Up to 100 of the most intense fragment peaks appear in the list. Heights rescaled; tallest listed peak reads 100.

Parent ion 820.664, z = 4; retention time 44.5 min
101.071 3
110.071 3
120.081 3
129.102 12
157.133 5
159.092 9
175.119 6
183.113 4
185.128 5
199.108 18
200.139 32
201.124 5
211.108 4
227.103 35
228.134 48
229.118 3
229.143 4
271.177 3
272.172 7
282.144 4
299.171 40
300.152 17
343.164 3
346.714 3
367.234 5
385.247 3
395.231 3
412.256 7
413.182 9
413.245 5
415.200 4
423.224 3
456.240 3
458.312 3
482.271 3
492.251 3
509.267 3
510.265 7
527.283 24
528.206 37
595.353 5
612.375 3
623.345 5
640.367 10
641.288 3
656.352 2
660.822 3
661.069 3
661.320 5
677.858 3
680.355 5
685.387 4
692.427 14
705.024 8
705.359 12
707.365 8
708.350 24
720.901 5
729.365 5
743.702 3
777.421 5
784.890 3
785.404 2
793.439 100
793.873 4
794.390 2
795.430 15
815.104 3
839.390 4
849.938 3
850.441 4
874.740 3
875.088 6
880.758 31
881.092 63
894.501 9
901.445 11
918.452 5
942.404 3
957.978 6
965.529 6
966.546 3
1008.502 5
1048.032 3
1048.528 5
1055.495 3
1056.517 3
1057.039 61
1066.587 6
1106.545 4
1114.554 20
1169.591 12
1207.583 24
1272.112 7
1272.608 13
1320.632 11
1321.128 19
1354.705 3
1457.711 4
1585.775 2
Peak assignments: 175.119 = y1, 458.312 = y4, 692.427 = y6, 346.714 = y6 2+, 795.430 = y7, 894.501 = y8, 965.529 = y9, 1066.587 = y10, 1169.591 = y11, 1354.705 = y13, 677.858 = y13 2+, 1457.711 = y14, 729.365 = y14 2+, 1585.775 = y15, 849.938 = y16 2+, 901.445 = y17 2+, 957.978 = y18 2+, 1008.502 = y19 2+, 1057.039 = y20 2+, 705.024 = y20 3+, 1114.554 = y21 2+, 1207.583 = y22 2+, 1272.112 = y23 2+, 1320.632 = y24 2+, 880.758 = y24 3+, 918.452 = y25 3+, 228.134 = b2, 299.171 = b3, 412.256 = b4, 527.283 = b5, 640.367 = b6, 784.890 = y15-NH3 2+, 1048.032 = y20-H2O 2+, 1048.528 = y20-NH3 2+, 211.108 = b2-NH3, 282.144 = b3-NH3, 395.231 = b4-NH3, 509.267 = b5-H2O, 623.345 = b6-NH3, 200.139 = a2, 271.177 = a3, 612.375 = a6, 157.133 = int. LA-CO, 185.128 = int. LA, 199.108 = int. PT, 201.124 = int. LD-CO, 227.103 = int. PE, 229.118 = int. LD, 413.182 = int. PEW, 415.200 = int. PTLC, 528.206 = int. PEWD, 101.071 = Q immonium, 110.071 = H immonium, 159.092 = W immonium, 705.359 = y20 3+ isotope, 850.441 = y16 2+ isotope, 881.092 = y24 3+ isotope, 1272.608 = y23 2+ isotope, 1321.128 = y24 2+ isotope
Top candidate: NLALDLPEWDPTLCIQCGKCTAVCPHAVIR (99%)
Elemental formula: C143H231N39O41S4 | Matched intensity: 71% | Bonds covered: 24 of 29 | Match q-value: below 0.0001 | Source protein: Pyruvate flavodoxin/ferredoxin oxidoreductase domain protein (Amuc_0799, B2UQ98) | Protein positions: 689-718 | Organism: Akkermansia muciniphila

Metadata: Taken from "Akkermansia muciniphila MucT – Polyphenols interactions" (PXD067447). The specimen is from Akkermansia muciniphila ATCC BAA-835. The sample: strain: MucT (ATCC BAA-835); material: cells; medium: basal medium; treatment: vehicle control; time: 21 h. The digest was prepared with trypsin. Spectra from Orbitrap Exploris 480, fragmentation method HCD.